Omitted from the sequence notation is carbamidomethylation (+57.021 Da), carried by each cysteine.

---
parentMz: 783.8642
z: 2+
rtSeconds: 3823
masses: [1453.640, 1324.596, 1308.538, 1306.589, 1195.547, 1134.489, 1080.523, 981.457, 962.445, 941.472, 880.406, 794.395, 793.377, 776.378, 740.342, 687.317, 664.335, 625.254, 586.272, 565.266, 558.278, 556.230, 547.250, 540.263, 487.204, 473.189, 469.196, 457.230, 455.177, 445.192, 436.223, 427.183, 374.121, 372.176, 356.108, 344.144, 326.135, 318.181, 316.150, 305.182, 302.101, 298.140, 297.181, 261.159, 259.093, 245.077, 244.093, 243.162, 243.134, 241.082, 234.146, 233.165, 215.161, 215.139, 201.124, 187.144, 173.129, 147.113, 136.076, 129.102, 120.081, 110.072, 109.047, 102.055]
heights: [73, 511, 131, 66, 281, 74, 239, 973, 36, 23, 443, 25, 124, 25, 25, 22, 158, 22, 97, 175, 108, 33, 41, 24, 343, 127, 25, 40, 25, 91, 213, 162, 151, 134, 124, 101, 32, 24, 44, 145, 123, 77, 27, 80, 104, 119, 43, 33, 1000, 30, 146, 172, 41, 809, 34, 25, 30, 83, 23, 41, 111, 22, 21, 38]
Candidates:
* IEEDVTSEVEMASK (0.99)
Modifications: none
Mass error: +0.5 ppm
Explained intensity: 84%
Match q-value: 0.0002
Neutral mass: 1565.714 Da
Order taken from the database: none
Fragment ions: 147.113 y1 +K, 234.146 y2 +S, 305.182 y3 +A, 436.223 y4 +M, 565.266 y5 +E, 664.335 y6 +V, 793.377 y7 +E, 880.406 y8 +S, 981.457 y9 +T, 1080.523 y10 +V, 1195.547 y11 +D, 1324.596 y12 +E, 1453.640 y13 +E, 243.134 b2 +IE, 372.176 b3 +E, 487.204 b4 +D, 586.272 b5 +V, 687.317 b6 +T, 129.102 y1-H2O, 547.250 y5-H2O, 1306.589 y12-H2O, 469.196 b4-H2O, 215.139 a2, 558.278 a5, 173.129 int VT-CO, 201.124 int VT, 241.082 int EE-H2O, 245.077 int ED, 259.093 int EE, 298.140 int DVT-H2O, 316.150 int DVT, 326.135 int EDV-H2O, 344.144 int EDV, 356.108 int EED-H2O, 374.121 int EED, 445.192 int EDVT, 473.189 int EEDV, 102.055 E immonium

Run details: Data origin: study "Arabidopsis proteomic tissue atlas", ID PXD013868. Origin (species): Arabidopsis thaliana. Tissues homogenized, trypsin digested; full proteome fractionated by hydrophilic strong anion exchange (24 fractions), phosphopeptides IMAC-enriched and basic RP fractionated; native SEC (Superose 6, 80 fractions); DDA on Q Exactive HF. Recorded for this sample: strain: Columbia-0; genotype: wild type. Digested with trypsin. The spectra come from Q Exactive HF, and fragmentation was by HCD.